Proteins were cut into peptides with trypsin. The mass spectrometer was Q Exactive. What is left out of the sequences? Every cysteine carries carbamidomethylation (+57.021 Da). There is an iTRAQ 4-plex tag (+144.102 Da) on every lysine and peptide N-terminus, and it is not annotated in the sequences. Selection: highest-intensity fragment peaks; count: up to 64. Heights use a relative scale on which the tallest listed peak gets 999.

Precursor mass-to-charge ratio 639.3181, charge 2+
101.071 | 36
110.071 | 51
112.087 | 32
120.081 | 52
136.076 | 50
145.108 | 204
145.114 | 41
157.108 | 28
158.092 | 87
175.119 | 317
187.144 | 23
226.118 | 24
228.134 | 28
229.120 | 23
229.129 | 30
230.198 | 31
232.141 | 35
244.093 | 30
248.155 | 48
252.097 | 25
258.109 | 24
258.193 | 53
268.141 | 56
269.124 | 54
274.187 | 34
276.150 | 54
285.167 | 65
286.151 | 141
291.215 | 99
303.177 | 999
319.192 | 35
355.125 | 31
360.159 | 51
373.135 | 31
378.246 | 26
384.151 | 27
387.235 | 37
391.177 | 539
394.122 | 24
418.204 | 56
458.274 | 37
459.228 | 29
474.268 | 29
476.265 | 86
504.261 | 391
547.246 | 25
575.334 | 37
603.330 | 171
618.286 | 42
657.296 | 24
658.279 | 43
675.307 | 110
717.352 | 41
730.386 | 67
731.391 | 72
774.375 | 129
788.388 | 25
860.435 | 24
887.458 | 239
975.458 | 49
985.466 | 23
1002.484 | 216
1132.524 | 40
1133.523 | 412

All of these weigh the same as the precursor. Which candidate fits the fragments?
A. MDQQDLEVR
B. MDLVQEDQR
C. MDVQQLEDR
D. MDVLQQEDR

B, MDLVQEDQR. Matched b and y ions per candidate: 6 for A, 15 for B, 6 for C and 10 for D.

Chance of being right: 99%
Fragment matches: {"303.177": "y2", "391.177": "b2", "504.261": "b3", "175.119": "y1", "887.458": "y7", "1002.484": "y8", "145.108": "intact tag", "603.330": "b4", "286.151": "y2-NH3", "774.375": "y6", "675.307": "y5", "158.092": "y1-NH3", "476.265": "a3", "731.391": "b5", "285.167": "y2-H2O", "418.204": "y3", "276.150": "b1", "975.458": "b7", "248.155": "a1", "658.279": "y5-NH3", "575.334": "a4", "101.071": "Q immonium", "112.087": "R-NH3 immonium", "355.125": "int. QED-H2O", "373.135": "int. QED", "244.093": "int. DQ", "228.134": "int. VQ", "157.108": "y1-H2O", "547.246": "y4", "258.109": "int. QE", "860.435": "b6", "657.296": "y5-H2O", "985.466": "y8-NH3", "229.120": "int. DL"}